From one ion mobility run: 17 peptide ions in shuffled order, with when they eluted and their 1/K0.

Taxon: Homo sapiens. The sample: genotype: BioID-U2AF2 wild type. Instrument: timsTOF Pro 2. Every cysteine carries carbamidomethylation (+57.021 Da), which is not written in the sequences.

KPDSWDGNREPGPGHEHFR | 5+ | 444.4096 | 28.8 min | 0.782
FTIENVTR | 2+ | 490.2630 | 52.3 min | 0.861
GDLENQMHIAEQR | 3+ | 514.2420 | 45.3 min | 0.816
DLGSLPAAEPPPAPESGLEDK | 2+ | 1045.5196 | 71.0 min | 1.208
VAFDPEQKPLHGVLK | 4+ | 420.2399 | 54.5 min | 0.823
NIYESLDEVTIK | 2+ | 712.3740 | 72.2 min | 1.006
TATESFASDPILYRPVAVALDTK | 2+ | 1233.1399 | 84.3 min | 1.328
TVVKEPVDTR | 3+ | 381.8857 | 30.6 min | 0.773
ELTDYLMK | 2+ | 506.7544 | 75.1 min | 0.863
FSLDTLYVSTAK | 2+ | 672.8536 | 75.6 min | 1.017
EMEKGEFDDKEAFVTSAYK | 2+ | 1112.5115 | 56.0 min | 1.258
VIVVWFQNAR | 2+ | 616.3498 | 75.3 min | 0.959
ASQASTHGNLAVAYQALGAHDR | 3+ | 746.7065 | 51.4 min | 1.057
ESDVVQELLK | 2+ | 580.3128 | 70.1 min | 0.947
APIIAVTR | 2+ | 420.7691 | 46.5 min | 0.810
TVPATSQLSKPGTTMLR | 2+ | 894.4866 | 52.2 min | 1.184
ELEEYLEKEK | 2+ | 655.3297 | 46.3 min | 0.998